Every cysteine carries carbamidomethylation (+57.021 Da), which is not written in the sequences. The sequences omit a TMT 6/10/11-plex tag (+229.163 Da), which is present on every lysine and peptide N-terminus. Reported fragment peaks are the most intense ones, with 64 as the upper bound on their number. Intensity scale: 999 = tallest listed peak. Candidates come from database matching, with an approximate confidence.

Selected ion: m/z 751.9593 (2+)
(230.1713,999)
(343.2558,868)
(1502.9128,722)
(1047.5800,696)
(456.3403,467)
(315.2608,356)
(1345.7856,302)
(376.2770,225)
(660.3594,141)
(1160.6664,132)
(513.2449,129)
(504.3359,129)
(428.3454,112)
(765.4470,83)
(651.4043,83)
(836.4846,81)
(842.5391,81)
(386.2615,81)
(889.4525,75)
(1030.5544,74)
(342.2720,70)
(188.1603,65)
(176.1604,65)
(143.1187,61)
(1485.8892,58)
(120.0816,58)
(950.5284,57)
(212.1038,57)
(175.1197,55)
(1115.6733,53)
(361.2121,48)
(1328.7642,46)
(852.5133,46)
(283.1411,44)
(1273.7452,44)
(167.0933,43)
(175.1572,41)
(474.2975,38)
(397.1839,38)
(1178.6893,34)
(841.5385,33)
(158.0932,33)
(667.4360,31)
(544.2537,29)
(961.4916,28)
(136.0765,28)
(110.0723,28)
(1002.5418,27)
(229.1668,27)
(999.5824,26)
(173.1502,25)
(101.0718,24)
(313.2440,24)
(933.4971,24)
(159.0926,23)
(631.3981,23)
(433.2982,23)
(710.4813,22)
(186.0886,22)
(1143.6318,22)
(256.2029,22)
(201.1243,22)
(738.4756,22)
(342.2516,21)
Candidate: IIPNANFQK
Probability: 50%
Other candidates: ILPNANFQK [50%]
I/L variants: identical fragment masses.
Ions assigned for the first candidate: 376.2770 y1, 504.3359 y2, 651.4043 y3, 765.4470 y4, 836.4846 y5, 950.5284 y6, 1047.5800 y7, 1160.6664 y8, 343.2558 b1, 456.3403 b2, 667.4360 b4, 738.4756 b5, 852.5133 b6, 999.5824 b7, 933.4971 y6-NH3, 1030.5544 y7-NH3, 1143.6318 y8-NH3, 315.2608 a1, 428.3454 a2, 710.4813 a5, 1502.9128 precursor, 158.0932 int(NA-CO), 186.0886 int(NA), 212.1038 int(PN), 283.1411 int(PNA), 397.1839 int(PNAN), 544.2537 int(PNANF), 101.0718 imm. Q, 120.0816 imm. F, 230.1713 tag ion

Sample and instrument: The origin of the sample is Cupriavidus necator H16. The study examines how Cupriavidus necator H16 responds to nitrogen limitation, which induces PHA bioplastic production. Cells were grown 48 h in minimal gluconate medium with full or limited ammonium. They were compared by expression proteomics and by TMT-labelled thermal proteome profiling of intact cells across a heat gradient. The sample: strain: H16; material: cells. Cleavage enzyme: trypsin. Source instrument: Q Exactive. Fragment peaks have been charge-reduced to 1+ wherever their charge could be determined.